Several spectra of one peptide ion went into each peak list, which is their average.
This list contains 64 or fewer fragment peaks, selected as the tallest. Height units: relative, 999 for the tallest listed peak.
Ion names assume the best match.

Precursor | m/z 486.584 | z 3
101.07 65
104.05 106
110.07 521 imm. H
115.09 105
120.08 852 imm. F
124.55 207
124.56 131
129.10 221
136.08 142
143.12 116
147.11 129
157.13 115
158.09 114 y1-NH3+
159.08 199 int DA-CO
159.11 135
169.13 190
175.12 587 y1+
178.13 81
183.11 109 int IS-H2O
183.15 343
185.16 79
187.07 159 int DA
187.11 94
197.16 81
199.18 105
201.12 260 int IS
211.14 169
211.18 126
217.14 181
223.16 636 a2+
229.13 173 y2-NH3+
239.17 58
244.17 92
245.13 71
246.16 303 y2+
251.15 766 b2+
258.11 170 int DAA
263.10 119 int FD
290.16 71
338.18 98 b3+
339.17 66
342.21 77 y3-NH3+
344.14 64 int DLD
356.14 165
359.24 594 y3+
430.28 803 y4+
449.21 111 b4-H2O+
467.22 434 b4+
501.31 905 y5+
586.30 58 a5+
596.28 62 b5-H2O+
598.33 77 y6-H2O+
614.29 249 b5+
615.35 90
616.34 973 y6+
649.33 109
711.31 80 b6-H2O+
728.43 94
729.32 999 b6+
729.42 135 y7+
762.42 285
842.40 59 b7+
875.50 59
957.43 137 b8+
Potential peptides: {"HISEFDLDAALAR": "99%"}
Modified residues: none | Molecular formula: C64H100N18O21 | Share of listed intensity explained: 73% | Bond coverage: 11 of 12 | Protein match: Sensor protein KdpD (kdpD, P21865) | Organism: Escherichia coli

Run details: Species sampled: Escherichia coli. MS/MS fragmentation: HCD.